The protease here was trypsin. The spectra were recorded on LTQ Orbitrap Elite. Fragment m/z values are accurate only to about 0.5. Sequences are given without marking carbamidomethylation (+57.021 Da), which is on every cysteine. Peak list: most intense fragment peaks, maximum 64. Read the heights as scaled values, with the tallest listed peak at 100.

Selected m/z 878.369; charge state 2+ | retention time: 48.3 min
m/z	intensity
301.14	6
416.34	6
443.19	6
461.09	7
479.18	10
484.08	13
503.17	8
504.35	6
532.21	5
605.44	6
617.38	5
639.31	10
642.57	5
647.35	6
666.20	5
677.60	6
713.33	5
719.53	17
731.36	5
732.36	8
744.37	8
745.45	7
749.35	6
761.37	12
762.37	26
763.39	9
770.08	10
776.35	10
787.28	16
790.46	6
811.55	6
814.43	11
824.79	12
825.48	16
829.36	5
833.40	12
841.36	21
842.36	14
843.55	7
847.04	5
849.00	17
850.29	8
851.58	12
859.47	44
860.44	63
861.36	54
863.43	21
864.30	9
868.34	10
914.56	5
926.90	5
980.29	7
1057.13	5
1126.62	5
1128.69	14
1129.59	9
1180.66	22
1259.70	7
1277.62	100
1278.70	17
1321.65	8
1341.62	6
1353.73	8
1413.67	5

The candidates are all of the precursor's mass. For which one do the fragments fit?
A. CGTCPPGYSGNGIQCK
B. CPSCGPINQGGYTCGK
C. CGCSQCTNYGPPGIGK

A (CGTCPPGYSGNGIQCK). How many b and y ions match? 11 for A, 2 for B and 1 for C.

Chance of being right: 0.99
Matched peaks: 301.14 b3-H2O; 461.09 b4-H2O; 479.18 b4; 605.44 y5; 639.31 y12 2+; 719.53 y6 or y13 2+; 770.08 y14 2+; 776.35 y7; 863.43 y8; 864.30 y8 isotope; 980.29 b9; 1180.66 y11; 1259.70 y12-H2O; 1277.62 y12; 1278.70 y12 isotope; 1321.65 b13